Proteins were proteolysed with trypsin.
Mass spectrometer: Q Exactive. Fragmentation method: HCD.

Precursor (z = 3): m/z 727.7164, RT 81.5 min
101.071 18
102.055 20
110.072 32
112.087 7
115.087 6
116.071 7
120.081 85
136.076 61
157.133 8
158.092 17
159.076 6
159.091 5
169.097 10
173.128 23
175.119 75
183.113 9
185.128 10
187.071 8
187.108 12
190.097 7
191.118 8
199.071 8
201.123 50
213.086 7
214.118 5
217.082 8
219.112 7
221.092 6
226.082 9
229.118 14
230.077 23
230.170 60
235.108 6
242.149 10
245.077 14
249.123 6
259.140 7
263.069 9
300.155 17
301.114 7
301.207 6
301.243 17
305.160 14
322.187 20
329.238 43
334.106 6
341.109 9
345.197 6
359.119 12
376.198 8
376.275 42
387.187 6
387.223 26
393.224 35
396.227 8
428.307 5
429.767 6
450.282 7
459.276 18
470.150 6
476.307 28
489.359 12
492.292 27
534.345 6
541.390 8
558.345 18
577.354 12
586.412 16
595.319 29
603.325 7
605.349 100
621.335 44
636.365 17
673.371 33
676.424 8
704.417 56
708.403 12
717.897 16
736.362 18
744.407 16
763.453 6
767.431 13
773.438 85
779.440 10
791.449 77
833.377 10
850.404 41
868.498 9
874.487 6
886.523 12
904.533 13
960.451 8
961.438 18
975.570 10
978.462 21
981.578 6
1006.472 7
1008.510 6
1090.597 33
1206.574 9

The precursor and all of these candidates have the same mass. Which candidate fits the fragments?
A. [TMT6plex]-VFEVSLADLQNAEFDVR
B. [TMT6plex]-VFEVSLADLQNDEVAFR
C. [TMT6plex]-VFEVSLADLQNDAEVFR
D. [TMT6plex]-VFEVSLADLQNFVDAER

Answer: B, [TMT6plex]-VFEVSLADLQNDEVAFR. Per candidate, the matched b and y ions number 13 for A, 17 for B, 15 for C and 13 for D.

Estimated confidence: 0.99
Fragment ions:
- 101.071: Q immonium
- 102.055: E immonium
- 112.087: R-NH3 immonium
- 120.081: F immonium
- 157.133: internal LA-CO
- 158.092: y1-NH3
- 159.076: internal AD-CO
- 169.097: internal VS-H2O
- 173.128: internal SL-CO
- 175.119: y1
- 183.113: internal SL-H2O
- 185.128: internal LA
- 187.071: internal AD
- 187.108: internal VS
- 191.118: internal AF-CO
- 201.123: internal SL
- 217.082: internal DE-CO
- 219.112: internal AF
- 229.118: internal EV
- 230.077: internal ND
- 230.170: tag ion
- 242.149: internal LQ
- 245.077: internal DE
- 300.155: internal LAD
- 301.243: a1
- 305.160: y2-NH3
- 322.187: y2
- 329.238: b1
- 341.109: internal NDE-H2O
- 359.119: internal NDE
- 376.198: y3-NH3
- 387.187: internal SLAD
- 393.224: y3
- 476.307: b2
- 492.292: y4
- 577.354: a3
- 603.325: y5-H2O
- 605.349: b3
- 621.335: y5
- 676.424: a4
- 704.417: b4
- 736.362: y6
- 763.453: a5
- 773.438: b5-H2O
- 791.449: b5
- 833.377: y7-NH3
- 850.404: y7
- 886.523: b6-H2O
- 904.533: b6
- 960.451: y8-H2O
- 961.438: y8-NH3
- 975.570: b7
- 978.462: y8
- 1090.597: b8
- 1206.574: y10